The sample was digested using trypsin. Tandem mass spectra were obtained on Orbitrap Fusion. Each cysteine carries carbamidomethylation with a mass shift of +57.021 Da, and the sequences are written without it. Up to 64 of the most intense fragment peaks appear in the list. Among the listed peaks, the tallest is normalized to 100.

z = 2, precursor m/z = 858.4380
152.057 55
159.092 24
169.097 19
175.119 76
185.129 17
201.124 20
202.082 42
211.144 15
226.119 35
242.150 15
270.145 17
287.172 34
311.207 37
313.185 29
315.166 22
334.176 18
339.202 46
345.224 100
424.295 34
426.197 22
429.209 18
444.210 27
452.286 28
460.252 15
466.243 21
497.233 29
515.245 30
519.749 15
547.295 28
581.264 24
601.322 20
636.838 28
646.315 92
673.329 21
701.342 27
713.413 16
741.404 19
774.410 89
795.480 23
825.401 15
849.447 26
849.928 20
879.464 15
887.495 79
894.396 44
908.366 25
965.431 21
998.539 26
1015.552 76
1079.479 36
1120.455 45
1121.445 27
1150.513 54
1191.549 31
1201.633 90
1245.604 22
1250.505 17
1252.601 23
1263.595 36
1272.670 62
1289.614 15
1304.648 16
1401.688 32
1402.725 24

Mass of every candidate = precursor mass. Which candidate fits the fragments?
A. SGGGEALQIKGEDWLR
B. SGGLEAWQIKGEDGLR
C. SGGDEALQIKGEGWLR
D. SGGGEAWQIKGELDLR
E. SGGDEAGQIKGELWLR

Which one? B, SGGLEAWQIKGEDGLR. Counting the matched b and y ions gives 3 for A, 15 for B, 2 for C, 2 for D and 2 for E.

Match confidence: 99%
Assignments:
- y1+, 175.12
- y3+, 345.22
- y4+, 460.25
- y6+, 646.32
- y7+, 774.41
- y8+, 887.50
- y9+, 1015.55
- y10+, 1201.63
- y10++, 601.32
- y11+, 1272.67
- y11++, 636.84
- b3+, 202.08
- b4+, 315.17
- b5+, 444.21
- b6+, 515.25
- b5-H2O+, 426.20
- b6-H2O+, 497.23
- a4+, 287.17
- precursor-NH3++, 849.93
- int(QI), 242.15
- imm. W, 159.09